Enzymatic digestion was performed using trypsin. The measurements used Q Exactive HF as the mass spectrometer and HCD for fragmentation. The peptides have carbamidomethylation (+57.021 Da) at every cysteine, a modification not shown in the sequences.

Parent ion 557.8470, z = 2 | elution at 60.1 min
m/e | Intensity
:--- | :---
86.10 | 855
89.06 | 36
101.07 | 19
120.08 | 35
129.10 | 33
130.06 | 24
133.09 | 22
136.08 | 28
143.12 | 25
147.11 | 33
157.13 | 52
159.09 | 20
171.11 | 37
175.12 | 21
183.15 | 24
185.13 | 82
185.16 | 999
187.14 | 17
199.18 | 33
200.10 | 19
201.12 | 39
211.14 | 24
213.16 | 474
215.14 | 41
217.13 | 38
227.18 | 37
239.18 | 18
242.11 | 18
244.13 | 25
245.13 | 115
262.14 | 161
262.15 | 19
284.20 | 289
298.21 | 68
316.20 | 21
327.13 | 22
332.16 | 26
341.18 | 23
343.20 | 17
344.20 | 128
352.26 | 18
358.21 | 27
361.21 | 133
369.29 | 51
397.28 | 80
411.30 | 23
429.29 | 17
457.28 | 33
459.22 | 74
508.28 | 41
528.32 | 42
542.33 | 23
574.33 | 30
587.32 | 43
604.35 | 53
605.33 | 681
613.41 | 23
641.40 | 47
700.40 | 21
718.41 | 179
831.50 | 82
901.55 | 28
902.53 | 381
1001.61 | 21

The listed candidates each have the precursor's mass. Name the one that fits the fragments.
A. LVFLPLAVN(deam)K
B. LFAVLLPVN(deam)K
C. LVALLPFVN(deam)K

(C)

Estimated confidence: 99%
Ion assignments:
imm(L/I): 86.10
imm(F): 120.08
y1-H2O: 129.10
VA-CO internal: 143.12
y1: 147.11
AL-CO internal: 157.13
VA internal: 171.11
LP-CO internal: 183.15
AL internal: 185.13
a2: 185.16
LL-CO internal: 199.18
LP internal: 211.14
b2: 213.16
PF-CO internal: 217.13
LL internal: 227.18
y2-H2O: 244.13
PF internal: 245.13
y2: 262.14
b3: 284.20
ALL internal: 298.21
y3-H2O: 343.20
PFV internal: 344.20
LPF internal: 358.21
y3: 361.21
a4: 369.29
b4: 397.28
LPFV internal: 457.28
PFVN(deam) internal: 459.22
y4: 508.28
y5: 605.33
y6: 718.41
y7: 831.50
y8: 902.53
y9: 1001.61